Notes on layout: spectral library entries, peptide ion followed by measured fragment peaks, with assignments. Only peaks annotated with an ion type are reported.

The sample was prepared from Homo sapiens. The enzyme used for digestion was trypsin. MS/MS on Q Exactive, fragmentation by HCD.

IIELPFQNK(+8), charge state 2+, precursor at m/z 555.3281
120.081 5 immonium F
137.117 7 y1-H2O
199.181 100 a2
215.140 9 int IE-CO
217.134 6 int PF-CO
227.176 44 b2
243.134 15 int IE
245.129 8 int PF
269.171 10 y2
321.179 6 y5++
356.219 23 b3
373.188 21 int PFQ
379.219 7 y3-H2O
380.202 10 y3-NH3
397.230 10 y3
487.229 7 int PFQN
544.299 8 y4
624.325 11 y5-NH3
641.351 84 y5
754.434 19 y6
865.469 10 y7-H2O
883.480 31 y7
996.564 6 y8
Match probability: 0.99

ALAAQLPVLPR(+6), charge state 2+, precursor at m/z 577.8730
101.072 13 immonium Q
143.082 9 int AA
157.134 42 a2
181.140 10 y1
185.129 45 b2
185.165 16 int VL-CO
200.103 11 int AQ
213.160 8 int VL
256.166 35 b3
261.164 13 y2-NH3
271.140 18 int AAQ
278.191 10 y2
294.204 8 y5++
384.226 9 int LAAQ
455.262 8 b5
587.398 100 y5
700.482 25 y6
828.548 33 y7
970.611 26 y9
Match probability: 0.99